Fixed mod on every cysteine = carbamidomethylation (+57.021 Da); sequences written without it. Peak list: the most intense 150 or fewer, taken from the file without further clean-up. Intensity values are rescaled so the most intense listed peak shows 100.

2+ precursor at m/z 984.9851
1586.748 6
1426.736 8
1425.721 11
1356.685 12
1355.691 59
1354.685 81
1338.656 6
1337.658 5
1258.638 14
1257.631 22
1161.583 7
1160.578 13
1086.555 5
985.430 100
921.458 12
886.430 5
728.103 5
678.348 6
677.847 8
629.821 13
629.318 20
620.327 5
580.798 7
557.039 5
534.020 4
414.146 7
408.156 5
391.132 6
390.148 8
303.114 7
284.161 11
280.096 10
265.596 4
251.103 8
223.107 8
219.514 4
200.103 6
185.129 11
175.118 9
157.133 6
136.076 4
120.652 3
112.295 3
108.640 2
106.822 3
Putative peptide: ALAQCAPPPAASACSELVR (0.90)
Formula: C82H137N25O27S2; Theoretical neutral mass: 1967.9557 Da; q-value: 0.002; Measured neutral mass: 1967.956 Da; Stretches of unproven order: A1-L2, A3-C5, P9-A11, S12-V18
Ion assignments: 157.133 is a2; 175.118 is y1; 185.129 is b2; 200.103 is int(AQ); 390.148 is int(ASAC); 580.798 is y11^2+; 629.318 is y12^2+; 629.821 is y12^2+ isotope; 677.847 is y13^2+; 678.348 is y13^2+ isotope; 921.458 is y8; 1160.578 is y11; 1161.583 is y11 isotope; 1257.631 is y12; 1258.638 is y12 isotope; 1337.658 is y13-NH3; 1338.656 is y13-NH3 isotope; 1354.685 is y13; 1355.691 is y13 isotope; 1356.685 is y13 2nd isotope; 1425.721 is y14; 1426.736 is y14 isotope

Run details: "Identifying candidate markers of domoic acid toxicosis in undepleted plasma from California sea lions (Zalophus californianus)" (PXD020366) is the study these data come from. The sample analysed here came from Zalophus californianus. The sample: material: plasma, undepleted. The enzyme used for digestion was trypsin. Source instrument: Orbitrap Fusion Lumos.